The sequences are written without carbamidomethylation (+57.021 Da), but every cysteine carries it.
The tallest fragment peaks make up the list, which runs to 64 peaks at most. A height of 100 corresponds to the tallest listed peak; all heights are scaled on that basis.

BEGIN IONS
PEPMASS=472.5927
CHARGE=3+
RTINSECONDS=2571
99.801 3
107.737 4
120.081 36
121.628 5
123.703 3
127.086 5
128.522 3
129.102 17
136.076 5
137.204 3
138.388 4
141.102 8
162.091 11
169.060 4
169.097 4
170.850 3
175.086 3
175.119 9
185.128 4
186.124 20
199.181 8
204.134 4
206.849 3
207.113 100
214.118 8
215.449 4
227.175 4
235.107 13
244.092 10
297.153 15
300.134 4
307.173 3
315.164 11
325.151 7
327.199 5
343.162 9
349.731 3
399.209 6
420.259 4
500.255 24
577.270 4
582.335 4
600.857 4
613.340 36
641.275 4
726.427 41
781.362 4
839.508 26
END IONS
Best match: SFEGGVIIITHSR (99%)
Modified residues: none
Bonds covered: 7 of 12
Protein match: ABC transporter domain-containing protein (ASPBRDRAFT_29354, A0A1L9UKX1)
Location: 964-976
Precursor neutral mass: 1414.756 Da
Order not fixed by the main ion series: S1-F2, E3-V6, H11-S12
Identified fragments:
120.08 immonium F
175.12 y1
199.18 int. II-CO
207.11 a2
214.12 int. GGV
227.18 int. II
235.11 b2
244.09 int. EGG
307.17 y5 2+
327.20 int. GGVI
343.16 int. EGGV
399.21 y3
420.26 y7 2+
500.26 y4
582.34 y11-H2O 2+
613.34 y5
726.43 y6
839.51 y7

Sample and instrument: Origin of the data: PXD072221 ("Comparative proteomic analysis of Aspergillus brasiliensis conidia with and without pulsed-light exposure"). In terms of species, the sample is from Aspergillus brasiliensis CBS 101740. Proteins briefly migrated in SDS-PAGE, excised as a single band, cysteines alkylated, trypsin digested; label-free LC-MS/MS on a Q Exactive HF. Experimental condition: strain: CBS 101740; material: conidia; treatment: pulsed light; dose: 1.24 J/cm2. The proteins had been digested by trypsin. Mass spectrometer used: Q Exactive HF.